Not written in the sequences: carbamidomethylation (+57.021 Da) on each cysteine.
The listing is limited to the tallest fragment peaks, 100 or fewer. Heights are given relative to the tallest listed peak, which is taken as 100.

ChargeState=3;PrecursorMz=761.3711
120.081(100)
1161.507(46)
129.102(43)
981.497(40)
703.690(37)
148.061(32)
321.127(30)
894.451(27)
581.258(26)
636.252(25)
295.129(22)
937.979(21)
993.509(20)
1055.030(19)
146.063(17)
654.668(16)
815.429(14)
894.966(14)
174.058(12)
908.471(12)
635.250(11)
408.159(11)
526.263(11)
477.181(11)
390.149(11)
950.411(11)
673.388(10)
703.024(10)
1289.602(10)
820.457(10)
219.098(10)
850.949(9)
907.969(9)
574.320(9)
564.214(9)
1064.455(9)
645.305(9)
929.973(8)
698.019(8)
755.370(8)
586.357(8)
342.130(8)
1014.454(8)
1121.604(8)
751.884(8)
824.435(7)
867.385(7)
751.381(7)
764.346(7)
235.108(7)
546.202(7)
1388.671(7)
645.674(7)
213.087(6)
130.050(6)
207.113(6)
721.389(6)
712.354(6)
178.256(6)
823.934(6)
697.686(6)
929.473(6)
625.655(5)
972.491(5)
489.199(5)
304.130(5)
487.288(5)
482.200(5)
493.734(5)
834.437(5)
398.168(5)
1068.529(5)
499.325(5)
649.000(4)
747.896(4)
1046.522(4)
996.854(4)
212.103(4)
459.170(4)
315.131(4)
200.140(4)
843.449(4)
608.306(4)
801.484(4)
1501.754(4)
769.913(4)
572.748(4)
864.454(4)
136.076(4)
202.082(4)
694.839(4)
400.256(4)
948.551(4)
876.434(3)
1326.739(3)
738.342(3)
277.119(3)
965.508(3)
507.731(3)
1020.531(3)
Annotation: 148.06 y1 | 295.13 y2 | 636.25 y5 | 764.35 y6 | 950.41 y8 | 1064.46 y9 | 1161.51 y10 | 581.26 y10^2+ | 1289.60 y11 | 645.31 y11^2+ | 1388.67 y12 | 694.84 y12^2+ | 1501.75 y13 | 751.38 y13^2+ | 815.43 y14^2+ | 850.95 y15^2+ | 937.98 y17^2+ | 625.66 y17^3+ | 981.50 y18^2+ | 654.67 y18^3+ | 1055.03 y19^2+ | 703.69 y19^3+ | 174.06 b1 | 321.13 b2 | 408.16 b3 | 993.51 b9 | 1121.60 b10 | 823.93 b15^2+ | 929.97 b17^2+ | 130.05 y1-H2O | 277.12 y2-H2O | 572.75 y10-NH3^2+ | 929.47 y17-NH3^2+ | 972.49 y18-H2O^2+ | 1046.52 y19-NH3^2+ | 390.15 b3-H2O | 477.18 b4-H2O | 564.21 b5-H2O | 635.25 b6-H2O | 876.43 b8-H2O | 146.06 a1 | 965.51 a9 | 755.37 precursor-H2O^3+ | 200.14 internal AK | 207.11 internal FS-CO | 212.10 internal PN | 213.09 internal PD | 235.11 internal FS | 342.13 internal PDE | 398.17 internal PNGE | 400.26 internal SAKI | 489.20 internal PDEF | 526.26 internal PNGEK | 120.08 imm(F) | 751.88 y13^2+ M+1 | 824.44 b15^2+ M+1
Candidates, best first:
1. [Acetyl]-MFSSSAKIVKPNGEKPDEFE (99%)
PTMs: acetylation on the N-terminus
Chemical formula: C101H156N24O34S
Calculated mass: 2281.0936 Da
Mass error: -1.0 ppm
Intensity explained: 70%
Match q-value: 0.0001
Source protein: Small ribosomal subunit protein eS7 (RPS7, P62081)
Position in protein: 1-20
Species: Homo sapiens
Measured neutral mass: 2281.091 Da
Stretches of unproven order: G13-E14, P16-D17

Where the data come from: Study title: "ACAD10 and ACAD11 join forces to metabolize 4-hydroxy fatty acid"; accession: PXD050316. The sample was prepared from Homo sapiens. Conditions of this sample: material: cell lysate affinity pull-down; extract: anti-HA pull-down. The protease used was Glu-C. Instrument: Orbitrap Fusion Lumos, HCD.